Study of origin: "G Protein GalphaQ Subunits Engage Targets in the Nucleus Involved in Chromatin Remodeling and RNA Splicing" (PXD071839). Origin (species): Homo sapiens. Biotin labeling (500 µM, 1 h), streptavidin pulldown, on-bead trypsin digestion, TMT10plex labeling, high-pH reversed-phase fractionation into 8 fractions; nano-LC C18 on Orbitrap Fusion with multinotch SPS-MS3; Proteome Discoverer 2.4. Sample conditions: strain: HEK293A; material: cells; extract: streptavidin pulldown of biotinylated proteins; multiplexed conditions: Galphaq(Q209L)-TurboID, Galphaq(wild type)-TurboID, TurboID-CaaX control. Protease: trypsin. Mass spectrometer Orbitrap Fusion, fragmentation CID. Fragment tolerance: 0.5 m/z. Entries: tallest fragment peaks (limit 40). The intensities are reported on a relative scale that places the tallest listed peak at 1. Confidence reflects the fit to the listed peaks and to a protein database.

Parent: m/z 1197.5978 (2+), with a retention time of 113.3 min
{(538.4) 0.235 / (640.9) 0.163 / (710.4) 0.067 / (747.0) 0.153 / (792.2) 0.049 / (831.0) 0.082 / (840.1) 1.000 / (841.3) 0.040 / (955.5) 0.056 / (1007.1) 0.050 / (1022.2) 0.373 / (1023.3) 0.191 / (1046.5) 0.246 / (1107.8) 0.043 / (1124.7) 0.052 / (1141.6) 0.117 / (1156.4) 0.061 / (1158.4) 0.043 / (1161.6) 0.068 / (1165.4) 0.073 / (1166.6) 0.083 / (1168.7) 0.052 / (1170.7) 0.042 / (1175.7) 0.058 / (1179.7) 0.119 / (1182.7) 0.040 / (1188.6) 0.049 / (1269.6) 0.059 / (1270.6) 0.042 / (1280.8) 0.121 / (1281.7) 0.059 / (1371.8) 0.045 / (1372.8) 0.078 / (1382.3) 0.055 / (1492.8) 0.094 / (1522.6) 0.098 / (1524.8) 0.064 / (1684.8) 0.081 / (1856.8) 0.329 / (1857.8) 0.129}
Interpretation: (+42.01)-MEGGLADGEPDRTSLLGDSK(+304.21) (prob. 0.90)
Modifications: acetylation on the N-terminus and a TMTpro tag on K20; Calculated mass: 2393.1705 Da; Mass error: +4.4 ppm; Explained intensity: 57%; Backbone bonds with an ion: 8 of 19; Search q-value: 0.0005; Measured neutral mass: 2393.181 Da; Order not fixed by the main ion series: M1-E2, G3-D7, G8-E9, P10-D11, S14-L16, G17-D18, S19-K20
What each peak is:
{(538.4) 0.235 y2 / (640.9) 0.163 ? / (710.4) 0.067 y4 / (747.0) 0.153 y11^2 / (792.2) 0.049 ? / (831.0) 0.082 y13-H2O^2 / (840.1) 1.000 y13^2 / (841.3) 0.040 ? / (955.5) 0.056 ? / (1007.1) 0.050 ? / (1022.2) 0.373 ? / (1023.3) 0.191 ? / (1046.5) 0.246 y18^2 / (1107.8) 0.043 y8-NH3 / (1124.7) 0.052 y8 / (1141.6) 0.117 ? / (1156.4) 0.061 ? / (1158.4) 0.043 ? / (1161.6) 0.068 ? / (1165.4) 0.073 ? / (1166.6) 0.083 ? / (1168.7) 0.052 ? / (1170.7) 0.042 ? / (1175.7) 0.058 ? / (1179.7) 0.119 ? / (1182.7) 0.040 ? / (1188.6) 0.049 parent-H2O^2 / (1269.6) 0.059 ? / (1270.6) 0.042 ? / (1280.8) 0.121 y9 / (1281.7) 0.059 y9 iso1 / (1371.8) 0.045 b13 / (1372.8) 0.078 ? / (1382.3) 0.055 ? / (1492.8) 0.094 y11 / (1522.6) 0.098 ? / (1524.8) 0.064 ? / (1684.8) 0.081 b16 / (1856.8) 0.329 b18 / (1857.8) 0.129 b18 iso1}